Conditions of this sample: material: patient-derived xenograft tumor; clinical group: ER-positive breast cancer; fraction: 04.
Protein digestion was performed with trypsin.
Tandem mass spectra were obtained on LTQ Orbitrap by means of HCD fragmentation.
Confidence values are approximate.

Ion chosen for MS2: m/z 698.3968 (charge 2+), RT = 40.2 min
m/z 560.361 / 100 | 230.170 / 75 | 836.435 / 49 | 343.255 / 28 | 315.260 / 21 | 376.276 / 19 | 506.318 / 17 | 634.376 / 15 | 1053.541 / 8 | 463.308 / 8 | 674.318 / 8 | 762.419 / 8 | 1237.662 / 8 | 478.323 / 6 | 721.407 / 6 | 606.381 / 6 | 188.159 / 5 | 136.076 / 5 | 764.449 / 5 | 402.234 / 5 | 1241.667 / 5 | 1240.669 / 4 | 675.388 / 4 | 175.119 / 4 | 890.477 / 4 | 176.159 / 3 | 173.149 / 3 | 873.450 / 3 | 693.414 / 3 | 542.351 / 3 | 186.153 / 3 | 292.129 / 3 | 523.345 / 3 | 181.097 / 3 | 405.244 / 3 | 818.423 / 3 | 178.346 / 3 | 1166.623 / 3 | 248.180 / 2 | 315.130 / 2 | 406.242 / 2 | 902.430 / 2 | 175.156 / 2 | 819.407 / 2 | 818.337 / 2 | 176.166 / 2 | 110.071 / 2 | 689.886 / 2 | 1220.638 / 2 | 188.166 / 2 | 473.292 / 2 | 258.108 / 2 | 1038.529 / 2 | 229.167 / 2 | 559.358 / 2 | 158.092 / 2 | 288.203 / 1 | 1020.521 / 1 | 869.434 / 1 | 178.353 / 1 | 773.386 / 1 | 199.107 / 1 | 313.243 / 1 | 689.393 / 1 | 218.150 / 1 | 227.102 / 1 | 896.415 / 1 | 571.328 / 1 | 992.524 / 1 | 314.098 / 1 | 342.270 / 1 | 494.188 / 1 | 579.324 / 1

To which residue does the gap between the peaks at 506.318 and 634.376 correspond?
That is a gap of 128.058, so it matches glutamine (Q) (residue mass 128.059).

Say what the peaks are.
Imm-Y = 136.076, tag ion = 230.170, internal YQ = 292.129, a1 = 315.260, b1 = 343.255, y1 = 376.276, y2 = 463.308, a2 = 478.323, internal YQSD = 494.188, b2 = 506.318, y3-H2O = 542.351, y3 = 560.361, a3 = 606.381, b3 = 634.376, y4 = 675.388, precursor-H2O++ = 689.393, precursor-NH3++ = 689.886, a4 = 693.414, b4 = 721.407, y5 = 762.419, b5-H2O = 818.423, b5-NH3 = 819.407, b5 = 836.435, y6-NH3 = 873.450, y6 = 890.477, a7 = 992.524, b7 = 1020.521, y7 = 1053.541

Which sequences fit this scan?
[+229.1629]-LYQSDPSK[+229.1629] (confidence 0.99)

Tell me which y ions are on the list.
y1, y2, y3, y4, y5, y6 and y7.

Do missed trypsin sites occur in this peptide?
There are none.

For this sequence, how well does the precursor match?
A theoretical m/z of 698.3978 puts the error at -1.5 ppm.